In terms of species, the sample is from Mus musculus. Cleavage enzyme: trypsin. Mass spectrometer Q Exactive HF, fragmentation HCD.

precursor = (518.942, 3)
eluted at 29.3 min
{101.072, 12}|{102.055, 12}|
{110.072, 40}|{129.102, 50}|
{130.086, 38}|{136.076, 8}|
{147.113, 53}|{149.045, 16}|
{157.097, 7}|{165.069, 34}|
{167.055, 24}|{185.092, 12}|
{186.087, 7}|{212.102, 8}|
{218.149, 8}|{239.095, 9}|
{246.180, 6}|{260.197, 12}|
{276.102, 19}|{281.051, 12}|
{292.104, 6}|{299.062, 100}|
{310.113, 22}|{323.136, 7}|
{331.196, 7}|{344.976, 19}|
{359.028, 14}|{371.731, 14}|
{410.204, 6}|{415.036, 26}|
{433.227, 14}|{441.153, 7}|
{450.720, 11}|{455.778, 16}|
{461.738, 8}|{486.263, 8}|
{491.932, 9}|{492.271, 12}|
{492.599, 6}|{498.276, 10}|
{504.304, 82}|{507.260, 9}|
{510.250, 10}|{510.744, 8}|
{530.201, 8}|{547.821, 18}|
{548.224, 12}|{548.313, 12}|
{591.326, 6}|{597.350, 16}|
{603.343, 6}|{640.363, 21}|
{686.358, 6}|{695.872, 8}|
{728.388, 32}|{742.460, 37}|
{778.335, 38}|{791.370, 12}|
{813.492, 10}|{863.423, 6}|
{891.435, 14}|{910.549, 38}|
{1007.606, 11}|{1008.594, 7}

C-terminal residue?
Lysine, i.e. K.

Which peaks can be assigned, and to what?
147.11 [y1 +K]; 218.15 [y2 +A]; 742.46 [y7]; 371.73 [y7++]; 813.49 [y8 +A]; 910.55 [y9 +P]; 455.78 [y9++]; 1007.61 [y10 +P]; 504.30 [y10++]; 547.82 [y11++ +S]; 640.36 [y13++ +GQ]; 276.10 [b2 +M(+15.99)Q]; 129.10 [y1-H2O]; 130.09 [y1-NH3]; 603.34 [y12-NH3++]; 695.87 [y14-NH3++]; 212.10 [b2-CH4SO]; 530.20 [b5-H2O]; 410.20 [internal-QSPP]; 101.07 [imm(Q)]

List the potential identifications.
M(+15.99)QGQSPPAPTRGIAK
Est. probability: 99%

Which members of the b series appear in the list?
b2.